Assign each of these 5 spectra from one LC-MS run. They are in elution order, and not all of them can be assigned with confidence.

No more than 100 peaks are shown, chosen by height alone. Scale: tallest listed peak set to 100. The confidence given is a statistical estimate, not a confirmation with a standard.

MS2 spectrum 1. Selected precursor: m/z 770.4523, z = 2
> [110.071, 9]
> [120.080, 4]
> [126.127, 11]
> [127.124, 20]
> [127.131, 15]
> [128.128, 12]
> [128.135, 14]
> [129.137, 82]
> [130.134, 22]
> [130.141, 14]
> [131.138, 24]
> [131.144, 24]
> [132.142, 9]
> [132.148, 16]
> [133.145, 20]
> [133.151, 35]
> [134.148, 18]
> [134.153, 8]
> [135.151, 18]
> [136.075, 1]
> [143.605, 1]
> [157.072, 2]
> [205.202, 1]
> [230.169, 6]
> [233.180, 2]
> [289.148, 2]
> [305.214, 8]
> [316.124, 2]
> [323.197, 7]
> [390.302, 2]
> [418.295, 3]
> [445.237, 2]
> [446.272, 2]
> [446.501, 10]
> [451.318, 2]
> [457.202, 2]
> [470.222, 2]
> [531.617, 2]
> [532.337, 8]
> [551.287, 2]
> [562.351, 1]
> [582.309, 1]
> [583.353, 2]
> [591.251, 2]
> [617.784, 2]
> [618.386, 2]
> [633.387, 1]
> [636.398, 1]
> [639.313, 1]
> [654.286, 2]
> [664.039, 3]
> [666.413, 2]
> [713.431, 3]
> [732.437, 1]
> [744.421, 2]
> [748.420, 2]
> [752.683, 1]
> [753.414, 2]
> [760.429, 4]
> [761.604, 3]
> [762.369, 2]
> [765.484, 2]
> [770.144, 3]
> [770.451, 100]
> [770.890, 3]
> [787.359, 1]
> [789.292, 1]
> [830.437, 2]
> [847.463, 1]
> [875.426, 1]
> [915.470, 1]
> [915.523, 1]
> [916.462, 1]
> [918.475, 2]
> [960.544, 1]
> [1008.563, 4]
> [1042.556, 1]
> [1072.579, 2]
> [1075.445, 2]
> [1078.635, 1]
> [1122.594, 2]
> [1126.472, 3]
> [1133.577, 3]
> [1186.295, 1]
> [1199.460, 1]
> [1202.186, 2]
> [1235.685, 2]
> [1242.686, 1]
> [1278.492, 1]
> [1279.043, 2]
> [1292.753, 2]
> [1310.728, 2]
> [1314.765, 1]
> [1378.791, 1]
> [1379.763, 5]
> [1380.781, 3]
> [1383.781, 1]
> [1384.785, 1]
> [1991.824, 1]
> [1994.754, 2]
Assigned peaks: 451.318 y(1) +K[TMTpro], 1008.563 y(6), 1122.594 y(7) +N, 418.295 b(1) +[TMTpro]-L, 532.337 b(2) +N, 760.429 b(4) +NN, 847.463 b(5) +S, 960.544 b(6) +I, 562.351 y(2)-H2O, 830.437 b(5)-NH3, 1072.579 b(7)-NH3, 390.302 a(1), 618.386 a(3), 770.451 p++, 305.214 intact tag, 126.127 reporter ion, 127.124 reporter ion, 127.131 reporter ion, 128.128 reporter ion, 128.135 reporter ion, 129.137 reporter ion, 130.134 reporter ion, 130.141 reporter ion, 131.138 reporter ion, 131.144 reporter ion, 132.142 reporter ion, 132.148 reporter ion, 133.145 reporter ion, 133.151 reporter ion, 134.148 reporter ion, 134.153 reporter ion, 135.151 reporter ion
Suggested sequence: [TMTpro]-LNNNSIEK[TMTpro] [confident, 98%]
Theoretical neutral mass: 1538.8914 Da | Specificity: one end was not made by the enzyme | Order taken from the database: none

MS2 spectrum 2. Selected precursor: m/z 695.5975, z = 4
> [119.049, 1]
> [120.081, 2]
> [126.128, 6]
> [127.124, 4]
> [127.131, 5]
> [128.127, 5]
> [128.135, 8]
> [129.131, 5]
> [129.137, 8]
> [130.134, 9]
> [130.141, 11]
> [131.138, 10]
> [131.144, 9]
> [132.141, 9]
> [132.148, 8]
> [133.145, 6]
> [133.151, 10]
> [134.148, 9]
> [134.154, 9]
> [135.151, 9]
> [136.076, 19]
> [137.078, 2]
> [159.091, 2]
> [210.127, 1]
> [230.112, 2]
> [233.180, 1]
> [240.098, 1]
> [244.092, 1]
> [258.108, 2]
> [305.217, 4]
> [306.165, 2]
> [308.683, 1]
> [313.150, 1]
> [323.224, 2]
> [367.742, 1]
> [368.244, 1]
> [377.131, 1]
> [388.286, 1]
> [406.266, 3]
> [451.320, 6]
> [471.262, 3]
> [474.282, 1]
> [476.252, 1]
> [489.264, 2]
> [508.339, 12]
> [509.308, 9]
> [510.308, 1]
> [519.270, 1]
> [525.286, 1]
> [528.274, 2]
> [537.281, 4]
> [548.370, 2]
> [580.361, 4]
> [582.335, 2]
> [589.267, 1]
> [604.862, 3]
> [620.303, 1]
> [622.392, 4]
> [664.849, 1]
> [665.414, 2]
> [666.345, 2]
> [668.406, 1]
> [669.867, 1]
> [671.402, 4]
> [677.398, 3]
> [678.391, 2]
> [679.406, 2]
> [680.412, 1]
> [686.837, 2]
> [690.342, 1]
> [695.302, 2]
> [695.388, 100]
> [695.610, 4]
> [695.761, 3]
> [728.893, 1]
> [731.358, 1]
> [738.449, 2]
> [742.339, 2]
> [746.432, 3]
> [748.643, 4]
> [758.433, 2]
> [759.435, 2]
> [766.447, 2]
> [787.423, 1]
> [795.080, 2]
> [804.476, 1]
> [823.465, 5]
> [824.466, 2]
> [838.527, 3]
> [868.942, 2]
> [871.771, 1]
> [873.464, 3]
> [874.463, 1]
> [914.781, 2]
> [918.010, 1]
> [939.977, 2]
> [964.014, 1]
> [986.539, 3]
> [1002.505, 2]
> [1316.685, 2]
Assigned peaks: 451.320 y(1) +K[TMTpro], 508.339 y(2) +G, 671.402 y(3) +Y, 758.433 y(4) +S, 873.464 y(5) +N[Deamidated], 1002.505 y(6) +E, 509.308 b(2) +[TMTpro]-GF, 622.392 b(3) +L, 679.406 b(4) +G, 766.447 b(5) +S, 823.465 b(6) +G, 986.539 b(7) +Y, 738.449 a(5), 120.081 imm F, 136.076 imm Y, 305.217 intact tag, 126.128 reporter ion, 127.124 reporter ion, 127.131 reporter ion, 128.127 reporter ion, 128.135 reporter ion, 129.131 reporter ion, 129.137 reporter ion, 130.134 reporter ion, 130.141 reporter ion, 131.138 reporter ion, 131.144 reporter ion, 132.141 reporter ion, 132.148 reporter ion, 133.145 reporter ion, 133.151 reporter ion, 134.148 reporter ion, 134.154 reporter ion, 135.151 reporter ion, 137.078 imm Y isotope, 510.308 b(2) isotope, 680.412 b(4) isotope, 759.435 y(4) isotope, 824.466 b(6) isotope, 874.463 y(5) isotope
Suggested sequence: [TMTpro]-GFLGSGYSSSATTQQEN[Deamidated]SYGK[TMTpro] with an M+1 precursor [fairly confident, 90%]
Theoretical neutral mass: 2777.3641 Da | Order taken from the database: G1-F2, S8-Q15

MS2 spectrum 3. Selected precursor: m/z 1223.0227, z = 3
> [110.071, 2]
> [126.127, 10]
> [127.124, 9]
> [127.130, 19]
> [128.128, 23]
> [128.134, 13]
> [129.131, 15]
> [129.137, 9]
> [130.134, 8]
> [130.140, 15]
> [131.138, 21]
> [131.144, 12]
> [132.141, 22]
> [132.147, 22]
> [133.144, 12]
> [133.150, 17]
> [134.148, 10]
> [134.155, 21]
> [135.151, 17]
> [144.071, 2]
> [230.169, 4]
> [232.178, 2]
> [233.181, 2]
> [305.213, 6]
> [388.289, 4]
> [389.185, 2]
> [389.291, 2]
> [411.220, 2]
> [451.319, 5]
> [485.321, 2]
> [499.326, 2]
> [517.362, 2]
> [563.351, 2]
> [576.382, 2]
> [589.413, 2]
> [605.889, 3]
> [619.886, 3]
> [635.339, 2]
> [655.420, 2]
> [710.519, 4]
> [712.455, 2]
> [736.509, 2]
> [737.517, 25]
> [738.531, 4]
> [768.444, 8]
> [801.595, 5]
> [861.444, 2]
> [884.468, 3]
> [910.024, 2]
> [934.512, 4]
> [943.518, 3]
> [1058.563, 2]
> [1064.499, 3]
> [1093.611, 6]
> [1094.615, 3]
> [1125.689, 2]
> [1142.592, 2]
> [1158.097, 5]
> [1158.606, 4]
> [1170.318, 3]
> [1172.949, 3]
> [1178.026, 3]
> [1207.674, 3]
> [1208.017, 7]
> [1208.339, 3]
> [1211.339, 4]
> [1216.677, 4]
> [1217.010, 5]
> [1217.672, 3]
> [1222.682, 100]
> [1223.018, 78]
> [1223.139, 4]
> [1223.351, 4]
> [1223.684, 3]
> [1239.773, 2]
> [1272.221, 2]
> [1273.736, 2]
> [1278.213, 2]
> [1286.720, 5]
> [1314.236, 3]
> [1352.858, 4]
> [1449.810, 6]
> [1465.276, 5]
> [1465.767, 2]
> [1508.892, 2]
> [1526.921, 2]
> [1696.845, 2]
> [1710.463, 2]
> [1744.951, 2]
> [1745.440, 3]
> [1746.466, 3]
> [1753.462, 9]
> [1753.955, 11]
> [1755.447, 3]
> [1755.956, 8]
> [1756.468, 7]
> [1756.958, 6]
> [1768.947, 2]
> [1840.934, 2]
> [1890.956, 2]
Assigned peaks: 451.319 y(1) +K[TMTpro], 768.444 y(4) +SET, 1093.611 y(7) +PID, 737.517 b(1) +[TMTpro]-K[TMTpro], 499.326 b(3)++ +PY, 1125.689 b(4) +Q, 563.351 b(4)++, 619.886 b(5)++ +L, 1286.720 b(14)++, 1508.892 y(8)-NH3, 934.512 y(11)-NH3++, 1278.213 b(14)-NH3++, 1216.677 p-NH3+++, 389.185 internal PYQ, 305.213 intact tag, 126.127 reporter ion, 127.124 reporter ion, 127.130 reporter ion, 128.128 reporter ion, 128.134 reporter ion, 129.131 reporter ion, 129.137 reporter ion, 130.134 reporter ion, 130.140 reporter ion, 131.138 reporter ion, 131.144 reporter ion, 132.141 reporter ion, 132.147 reporter ion, 133.144 reporter ion, 133.150 reporter ion, 134.148 reporter ion, 134.155 reporter ion, 135.151 reporter ion, 1094.615 y(7) isotope, 1217.010 p-NH3+++ isotope
Suggested sequence: [TMTpro]-K[TMTpro]PYQLIAQDN[Deamidated]ETEK[TMTpro]PIDSETK[TMTpro] with an M+2 precursor [leaning, 70%]; or [TMTpro]-K[TMTpro]PYQLIAQ[Deamidated]DNETEK[TMTpro]PIDSETK[TMTpro] with an M+2 precursor [doubtful, 15%]; or [TMTpro]-K[TMTpro]PYQLIAQDNETEK[TMTpro]PIDSETK[TMTpro] with an M+3 precursor [doubtful, 5%]

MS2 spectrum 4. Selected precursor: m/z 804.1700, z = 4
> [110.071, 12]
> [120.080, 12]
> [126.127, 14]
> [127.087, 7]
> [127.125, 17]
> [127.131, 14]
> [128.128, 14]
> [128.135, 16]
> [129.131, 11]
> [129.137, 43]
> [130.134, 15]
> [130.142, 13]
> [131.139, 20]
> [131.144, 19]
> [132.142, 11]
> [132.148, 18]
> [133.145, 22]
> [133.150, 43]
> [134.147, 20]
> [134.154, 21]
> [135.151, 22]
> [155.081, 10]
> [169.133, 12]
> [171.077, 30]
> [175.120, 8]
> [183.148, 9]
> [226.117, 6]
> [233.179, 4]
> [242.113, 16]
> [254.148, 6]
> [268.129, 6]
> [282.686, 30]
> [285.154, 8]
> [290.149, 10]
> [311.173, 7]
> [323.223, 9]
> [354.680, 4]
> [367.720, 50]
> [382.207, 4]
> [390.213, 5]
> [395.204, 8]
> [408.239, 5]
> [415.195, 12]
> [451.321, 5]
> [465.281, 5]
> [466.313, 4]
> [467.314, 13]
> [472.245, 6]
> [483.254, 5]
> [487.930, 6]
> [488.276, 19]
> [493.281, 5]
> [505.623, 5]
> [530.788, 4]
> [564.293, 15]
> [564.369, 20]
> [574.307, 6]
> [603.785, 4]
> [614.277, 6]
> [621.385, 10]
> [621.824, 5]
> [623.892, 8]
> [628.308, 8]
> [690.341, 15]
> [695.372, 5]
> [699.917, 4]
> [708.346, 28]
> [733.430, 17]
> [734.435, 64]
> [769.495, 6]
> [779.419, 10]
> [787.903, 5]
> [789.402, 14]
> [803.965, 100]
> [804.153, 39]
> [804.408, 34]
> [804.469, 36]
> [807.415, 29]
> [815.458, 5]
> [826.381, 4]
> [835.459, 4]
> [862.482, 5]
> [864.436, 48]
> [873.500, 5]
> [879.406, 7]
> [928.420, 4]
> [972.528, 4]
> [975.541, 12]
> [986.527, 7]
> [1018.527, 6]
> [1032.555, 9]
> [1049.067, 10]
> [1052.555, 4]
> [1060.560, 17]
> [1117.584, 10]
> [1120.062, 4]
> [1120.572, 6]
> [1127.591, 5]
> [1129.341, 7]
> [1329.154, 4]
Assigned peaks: 451.321 y(1) +K[TMTpro], 564.369 y(2) +P[Oxidation], 282.686 y(2)++, 621.385 y(3) +G, 734.435 y(4) +P[Oxidation], 367.720 y(4)++, 862.482 y(6) +GA, 975.541 y(7) +P[Oxidation], 488.276 y(7)++, 695.372 y(11)++, 1049.067 y(20)++, 564.293 b(3) +[TMTpro]-GSD, 708.346 b(5) +GS, 807.415 b(6) +V, 864.436 b(7) +G, 1060.560 b(9) +PV, 1117.584 b(10) +G, 690.341 b(5)-H2O, 789.402 b(6)-H2O, 779.419 a(6), 1032.555 a(9), 127.087 internal GP-CO, 155.081 internal GP, 171.077 internal P[Oxidation]G, 226.117 internal GPA, 242.113 internal P[Oxidation]GA, 254.148 internal VGP, 268.129 internal GPP[Oxidation], 311.173 internal GPVG, 415.195 internal PP[Oxidation]GF, 483.254 internal PIGSAG, 120.080 imm F, 126.127 reporter ion, 127.125 reporter ion, 127.131 reporter ion, 128.128 reporter ion, 128.135 reporter ion, 129.131 reporter ion, 129.137 reporter ion, 130.134 reporter ion, 130.142 reporter ion, 131.139 reporter ion, 131.144 reporter ion, 132.142 reporter ion, 132.148 reporter ion, 133.145 reporter ion, 133.150 reporter ion, 134.147 reporter ion, 134.154 reporter ion, 135.151 reporter ion
Suggested sequence: [TMTpro]-GSDGSVGPVGPAGPIGSAGPP[Oxidation]GFP[Oxidation]GAP[Oxidation]GP[Oxidation]K[TMTpro] [leaning, 65%]

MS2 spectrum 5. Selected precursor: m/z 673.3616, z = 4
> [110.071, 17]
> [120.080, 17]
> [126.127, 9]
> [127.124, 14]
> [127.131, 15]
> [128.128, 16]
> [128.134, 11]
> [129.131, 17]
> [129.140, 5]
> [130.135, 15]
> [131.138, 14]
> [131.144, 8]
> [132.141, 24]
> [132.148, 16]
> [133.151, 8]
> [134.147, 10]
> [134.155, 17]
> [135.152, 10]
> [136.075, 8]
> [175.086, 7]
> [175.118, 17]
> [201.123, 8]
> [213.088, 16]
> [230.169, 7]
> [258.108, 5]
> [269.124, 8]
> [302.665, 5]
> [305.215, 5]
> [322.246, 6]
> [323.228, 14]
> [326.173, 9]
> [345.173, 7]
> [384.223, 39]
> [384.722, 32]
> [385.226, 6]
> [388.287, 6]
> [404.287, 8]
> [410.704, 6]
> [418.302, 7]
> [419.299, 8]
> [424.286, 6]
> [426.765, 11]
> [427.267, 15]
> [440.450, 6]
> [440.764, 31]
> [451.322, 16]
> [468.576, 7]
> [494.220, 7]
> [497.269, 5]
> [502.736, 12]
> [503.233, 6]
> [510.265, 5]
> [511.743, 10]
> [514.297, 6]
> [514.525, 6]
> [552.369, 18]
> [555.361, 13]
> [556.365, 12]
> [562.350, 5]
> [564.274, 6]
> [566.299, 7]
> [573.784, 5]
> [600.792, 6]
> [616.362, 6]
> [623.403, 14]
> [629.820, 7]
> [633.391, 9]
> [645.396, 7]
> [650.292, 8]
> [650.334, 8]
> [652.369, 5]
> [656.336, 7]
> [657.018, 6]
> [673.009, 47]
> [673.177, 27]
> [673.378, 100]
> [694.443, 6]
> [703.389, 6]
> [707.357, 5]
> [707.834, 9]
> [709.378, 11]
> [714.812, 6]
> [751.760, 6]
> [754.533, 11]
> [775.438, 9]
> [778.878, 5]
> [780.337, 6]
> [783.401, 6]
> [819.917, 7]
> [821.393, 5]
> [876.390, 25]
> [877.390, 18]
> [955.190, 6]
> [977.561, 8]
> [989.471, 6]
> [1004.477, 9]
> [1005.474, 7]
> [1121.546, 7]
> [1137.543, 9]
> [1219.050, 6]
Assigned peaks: 451.322 y(1) +K[TMTpro], 552.369 y(2) +T, 623.403 y(3) +A, 694.443 y(4) +A, 650.334 b(3) +[TMTpro]-DET, 707.357 b(4) +G, 821.393 b(5) +N, 1121.546 b(8) +NSV, 1004.477 b(7)-H2O, 120.080 imm F, 305.215 intact tag, 126.127 reporter ion, 127.124 reporter ion, 127.131 reporter ion, 128.128 reporter ion, 128.134 reporter ion, 129.131 reporter ion, 129.140 reporter ion, 130.135 reporter ion, 131.138 reporter ion, 131.144 reporter ion, 132.141 reporter ion, 132.148 reporter ion, 133.151 reporter ion, 134.147 reporter ion, 134.155 reporter ion, 135.152 reporter ion, 1005.474 b(7)-H2O isotope
Suggested sequence: [TMTpro]-DETGNNSVQTVFQGTLAATK[TMTpro] with an M+1 precursor [fairly confident, 90%]
Theoretical neutral mass: 2688.4216 Da | Order taken from the database: D1-T3, N6-V8, Q9-L16

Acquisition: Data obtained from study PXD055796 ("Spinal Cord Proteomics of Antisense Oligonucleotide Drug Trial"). Sample: Homo sapiens. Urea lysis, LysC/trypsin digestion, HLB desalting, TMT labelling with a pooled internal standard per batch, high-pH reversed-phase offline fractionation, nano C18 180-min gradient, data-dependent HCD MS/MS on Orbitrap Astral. Sample details: run type: fraction series; material: spinal cord tissue; extract: high-pH reversed-phase peptide fraction; fraction: 87. Digestion was done with trypsin. Measured on Orbitrap Astral (HCD).